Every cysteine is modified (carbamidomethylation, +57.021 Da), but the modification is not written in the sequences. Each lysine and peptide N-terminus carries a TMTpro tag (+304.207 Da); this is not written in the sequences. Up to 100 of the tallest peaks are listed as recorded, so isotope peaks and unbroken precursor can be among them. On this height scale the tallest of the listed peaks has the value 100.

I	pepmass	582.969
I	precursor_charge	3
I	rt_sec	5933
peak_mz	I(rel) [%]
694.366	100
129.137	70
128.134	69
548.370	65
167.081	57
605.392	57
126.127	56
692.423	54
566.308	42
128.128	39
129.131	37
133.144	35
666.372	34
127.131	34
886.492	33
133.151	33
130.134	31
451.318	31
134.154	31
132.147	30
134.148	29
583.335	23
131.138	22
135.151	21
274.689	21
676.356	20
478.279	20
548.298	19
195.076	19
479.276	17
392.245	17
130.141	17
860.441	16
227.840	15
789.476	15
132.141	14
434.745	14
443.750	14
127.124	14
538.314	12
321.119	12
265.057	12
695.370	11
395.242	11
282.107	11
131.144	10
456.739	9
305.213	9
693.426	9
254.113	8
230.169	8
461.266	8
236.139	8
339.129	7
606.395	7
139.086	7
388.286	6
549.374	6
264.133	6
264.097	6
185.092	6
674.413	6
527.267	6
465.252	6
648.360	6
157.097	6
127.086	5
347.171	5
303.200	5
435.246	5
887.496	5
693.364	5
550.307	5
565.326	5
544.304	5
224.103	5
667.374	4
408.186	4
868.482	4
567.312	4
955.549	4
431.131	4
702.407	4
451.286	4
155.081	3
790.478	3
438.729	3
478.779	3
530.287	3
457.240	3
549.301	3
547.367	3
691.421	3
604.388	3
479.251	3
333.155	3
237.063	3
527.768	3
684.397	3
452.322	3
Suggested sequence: SSSQPS[Phospho]PSGPK
Probability correct: 99%
Modifications: phosphorylation on S6
Calculated monoisotopic mass: 1745.8846 Da
Bonds covered: 9 of 10
Order not fixed by the main ion series: P5-S6
Fragment matches: y(1) at 451.318, y(2) at 548.370, y(2)++ at 274.689, y(3) at 605.392, y(3)++ at 303.200, y(4) at 692.423, y(5) at 789.476, y(5)++ at 395.242, y(7)++ at 527.267, b(1) at 392.245, b(2) at 479.276, b(3) at 566.308, b(4) at 694.366, y(4)-H2O at 674.413, y(7)-H3PO4 at 955.549, y(7)-H3PO4++ at 478.279, b(2)-H2O at 461.266, b(3)-H2O at 548.298, b(4)-H2O at 676.356, b(6)-H3PO4 at 860.441, a(2) at 451.286, a(3) at 538.314, a(4) at 666.372, precursor-H3PO4+++ at 550.307, internal-GP-CO at 127.086, internal-GP at 155.081, internal-PS-CO at 157.097, internal-PS-H2O at 167.081, internal-PS at 185.092, internal-PS[Phospho]-CO at 237.063, internal-PS[Phospho] at 265.057, tag ion at 305.213, reporter ion at 126.127, reporter ion at 127.124, reporter ion at 127.131, reporter ion at 128.128, reporter ion at 128.134, reporter ion at 129.131, reporter ion at 129.137, reporter ion at 130.134, reporter ion at 130.141, reporter ion at 131.138, reporter ion at 131.144, reporter ion at 132.141, reporter ion at 132.147, reporter ion at 133.144, reporter ion at 133.151, reporter ion at 134.148, reporter ion at 134.154, reporter ion at 135.151, y(1) 13C at 452.322, y(7)-H3PO4++ 13C at 478.779, y(7)++ 13C at 527.768, b(3)-H2O 13C at 549.301, y(2) 13C at 549.374, b(3) 13C at 567.312, y(3) 13C at 606.395, a(4) 13C at 667.374, y(4) 13C at 693.426, b(4) 13C at 695.370, y(5) 13C at 790.478

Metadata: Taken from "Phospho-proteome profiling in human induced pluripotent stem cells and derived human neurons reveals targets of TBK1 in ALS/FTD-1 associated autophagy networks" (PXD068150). Sample: Homo sapiens. The sample: method: TMTpro 18-plex, Orbitrap HCD MS2. The sample was digested using trypsin. Method used for fragmentation: HCD.